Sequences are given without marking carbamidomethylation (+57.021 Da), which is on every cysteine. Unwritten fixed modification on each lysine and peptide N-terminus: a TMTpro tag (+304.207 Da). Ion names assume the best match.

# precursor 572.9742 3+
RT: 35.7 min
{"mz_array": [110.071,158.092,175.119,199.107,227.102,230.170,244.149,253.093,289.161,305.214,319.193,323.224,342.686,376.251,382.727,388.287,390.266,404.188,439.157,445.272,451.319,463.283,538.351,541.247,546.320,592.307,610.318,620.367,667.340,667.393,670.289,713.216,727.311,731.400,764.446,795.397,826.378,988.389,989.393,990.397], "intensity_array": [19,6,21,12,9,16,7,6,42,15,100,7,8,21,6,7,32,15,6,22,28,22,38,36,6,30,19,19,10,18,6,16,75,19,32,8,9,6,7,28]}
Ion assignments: tag ion (305.214), b1 (376.251), y4 2+ (382.727), b2-H2O (445.272), y1 (451.319), b2 (463.283), y2 (538.351), b3-CH4SO (546.320), b3-H2O (592.307), b3 (610.318), b4 (667.340), y3 (667.393), b5-CH4SO (731.400), y4 (764.446), b5 (795.397)
Top candidate: ASM(+15.99)GQASPESK (0.99)
Modified residues: oxidation on M3
Molecular formula: C59[13C]14H123N15[15N]4O25S
Calculated monoisotopic mass: 1715.9009 Da
Precursor mass error: -0.1 ppm
Intensity explained: 36%
Protein's organism: Mus musculus
Precursor neutral mass: 1715.901 Da

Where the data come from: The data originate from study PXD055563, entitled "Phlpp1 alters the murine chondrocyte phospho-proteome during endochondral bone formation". The sample comes from Mus musculus. Experimental condition: material: chondrocytes; extract: total protein (unenriched); fraction: 11. The digestion used trypsin. The peptides were measured on Orbitrap Fusion Lumos.